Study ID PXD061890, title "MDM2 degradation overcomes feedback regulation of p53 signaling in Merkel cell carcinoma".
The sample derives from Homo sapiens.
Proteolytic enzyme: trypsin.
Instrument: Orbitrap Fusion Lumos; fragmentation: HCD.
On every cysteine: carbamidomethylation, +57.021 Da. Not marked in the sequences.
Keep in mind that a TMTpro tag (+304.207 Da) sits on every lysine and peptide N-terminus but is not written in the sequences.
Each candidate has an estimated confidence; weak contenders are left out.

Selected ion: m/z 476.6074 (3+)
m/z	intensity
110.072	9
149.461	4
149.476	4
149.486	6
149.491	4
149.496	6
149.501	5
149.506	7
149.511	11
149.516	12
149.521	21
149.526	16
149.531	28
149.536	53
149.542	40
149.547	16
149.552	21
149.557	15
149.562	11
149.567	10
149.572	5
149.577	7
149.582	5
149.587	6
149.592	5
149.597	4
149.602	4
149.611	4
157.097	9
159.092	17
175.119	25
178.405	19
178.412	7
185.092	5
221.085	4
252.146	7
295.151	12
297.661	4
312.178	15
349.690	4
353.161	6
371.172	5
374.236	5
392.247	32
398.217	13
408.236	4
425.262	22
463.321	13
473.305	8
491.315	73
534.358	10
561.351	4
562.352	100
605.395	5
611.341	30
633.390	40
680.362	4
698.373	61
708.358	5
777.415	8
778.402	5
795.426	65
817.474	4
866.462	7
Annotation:
110.072 imm(H)
157.097 int PS-28
159.092 imm(W)
175.119 y1
185.092 int PS
295.151 y2-17
297.661 y4-17^2
312.178 y2
349.690 y5^2
353.161 int PSW-18
371.172 int PSW
392.247 b1
398.217 y6^2
408.236 y3-17
425.262 y3
463.321 a2
473.305 b2-18
491.315 b2
534.358 a3
562.352 b3
605.395 a4
611.341 y4
633.390 b4
680.362 y5-18
698.373 y5
777.415 y6-18
778.402 y6-17
795.426 y6
817.474 b6
866.462 y7
Putative peptide: SVAAPSWLHR (confidence 0.99)
Elemental formula: C59[13C]7H103N17[15N]2O16
Theoretical neutral mass: 1426.8006 Da
Explained intensity: 62%
Bonds covered: 9 of 9
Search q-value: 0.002
Species: Homo sapiens
Observed mass: 1426.800 Da
Order not shown by the fragments: none